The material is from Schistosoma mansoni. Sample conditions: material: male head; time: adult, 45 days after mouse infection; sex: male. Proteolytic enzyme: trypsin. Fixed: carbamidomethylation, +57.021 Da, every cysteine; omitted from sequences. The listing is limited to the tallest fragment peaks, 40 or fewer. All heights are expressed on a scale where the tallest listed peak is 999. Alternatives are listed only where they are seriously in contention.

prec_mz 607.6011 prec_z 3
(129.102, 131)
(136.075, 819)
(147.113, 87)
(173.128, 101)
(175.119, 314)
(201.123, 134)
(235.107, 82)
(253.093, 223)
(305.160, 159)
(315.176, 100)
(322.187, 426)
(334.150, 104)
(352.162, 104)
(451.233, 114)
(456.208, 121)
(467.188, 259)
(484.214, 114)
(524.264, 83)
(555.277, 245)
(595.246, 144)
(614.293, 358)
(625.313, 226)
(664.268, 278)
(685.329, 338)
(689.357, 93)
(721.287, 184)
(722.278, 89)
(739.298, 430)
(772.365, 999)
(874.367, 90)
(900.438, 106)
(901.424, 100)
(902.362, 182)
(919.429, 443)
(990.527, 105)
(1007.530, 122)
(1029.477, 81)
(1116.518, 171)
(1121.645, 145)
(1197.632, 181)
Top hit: HDVDQSGYFSAYEFR - 99%
PTMs: none
Formula: C82H109N21O27
Mass error: +0.7 ppm
Share of listed intensity explained: 73%
Backbone bonds with an ion: 12 of 14
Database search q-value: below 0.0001
Residues the ladder does not order: H1-D2, S6-G7
Peak assignments: 175.119: y1; 322.187: y2; 451.233: y3; 614.293: y4; 685.329: y5; 772.365: y6; 919.429: y7; 253.093: b2; 352.162: b3; 467.188: b4; 595.246: b5; 739.298: b7; 902.362: b8; 305.160: y2-NH3; 901.424: y7-H2O; 334.150: b3-H2O; 664.268: b6-H2O; 721.287: b7-H2O; 722.278: b7-NH3; 874.367: a8; 235.107: int(FS); 136.075: imm Y
Likely interfering peptide: VSEQFTAMFR, charge 2, m/z 608.29; its peaks: 524.264: y4; 625.313: y5; 900.438: y7; 1029.477: y8; 1116.518: y9